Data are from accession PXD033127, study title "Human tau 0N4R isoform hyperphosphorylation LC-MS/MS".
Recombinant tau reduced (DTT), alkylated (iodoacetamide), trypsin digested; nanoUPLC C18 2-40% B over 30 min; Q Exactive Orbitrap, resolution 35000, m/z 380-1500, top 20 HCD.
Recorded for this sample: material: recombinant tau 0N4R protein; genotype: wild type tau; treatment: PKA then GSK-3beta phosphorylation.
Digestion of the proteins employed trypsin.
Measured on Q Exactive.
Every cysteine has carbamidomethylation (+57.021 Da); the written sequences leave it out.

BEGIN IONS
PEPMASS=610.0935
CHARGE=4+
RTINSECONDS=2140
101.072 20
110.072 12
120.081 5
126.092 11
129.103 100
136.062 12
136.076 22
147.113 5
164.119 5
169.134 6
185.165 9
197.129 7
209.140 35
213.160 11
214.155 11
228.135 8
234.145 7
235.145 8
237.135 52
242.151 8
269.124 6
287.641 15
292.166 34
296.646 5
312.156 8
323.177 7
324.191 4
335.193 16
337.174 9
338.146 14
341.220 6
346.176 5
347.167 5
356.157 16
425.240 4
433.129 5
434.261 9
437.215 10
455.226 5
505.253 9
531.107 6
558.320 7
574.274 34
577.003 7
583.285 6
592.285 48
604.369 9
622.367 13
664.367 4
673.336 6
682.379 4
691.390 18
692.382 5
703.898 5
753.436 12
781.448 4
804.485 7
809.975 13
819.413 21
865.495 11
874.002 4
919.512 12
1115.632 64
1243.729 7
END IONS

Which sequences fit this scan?
HVPGGGSVQIVYKPVDLSK(ac)VTSK
Probability: 0.90
Next best: none

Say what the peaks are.
Q immonium at 101.072 | H immonium at 110.072 | K(ac)-NH3 immonium at 126.092 | y(1)-H2O at 129.103 | Y immonium at 136.076 | y(1) at 147.113 | VP-CO internal at 169.134 | IV-CO internal at 185.165 | VP internal at 197.129 | a(2) at 209.140 | IV internal at 213.160 | QI-CO internal at 214.155 | VQ internal at 228.135 | y(2) at 234.145 | b(2) at 237.135 | QI internal at 242.151 | PGGG internal at 269.124 | b(7)-H2O^2 at 287.641 | YK internal at 292.166 | b(7)^2 at 296.646 | PVD internal at 312.156 | y(3) at 335.193 | b(8)-H2O^2 at 337.174 | VQI internal at 341.220 | PGGGS internal at 356.157 | PVDL internal at 425.240 | y(4) at 434.261 | PGGGSV internal at 455.226 | b(6) at 505.253 | y(10)^2 at 558.320 | b(7)-H2O at 574.274 | b(7) at 592.285 | y(5) at 604.369 | y(11)^2 at 622.367 | b(8)-H2O at 673.336 | PVDLSK(ac) internal at 682.379 | y(12)^2 at 703.898 | y(13)^2 at 753.436 | y(7) at 804.485 | y(14)^2 at 809.975 | b(9) at 819.413 | y(15)-NH3^2 at 865.495 | y(15)^2 at 874.002 | y(8) at 919.512 | y(10) at 1115.632 | y(11) at 1243.729

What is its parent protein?
Microtubule-associated protein tau (MAPT, P10636), residues 616 to 638.

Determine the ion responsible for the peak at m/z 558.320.
The peak at m/z 558.320 belongs to y(10)^2, i.e. the last 10 residues (PVDLSKVTSK), charge 2+.

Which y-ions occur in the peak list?
y1, y2, y3, y4, y5, y7, y8, y10, y11, y12, y13, y14 and y15.

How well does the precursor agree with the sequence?
Error +3.0 ppm vs. calculated m/z 610.0917.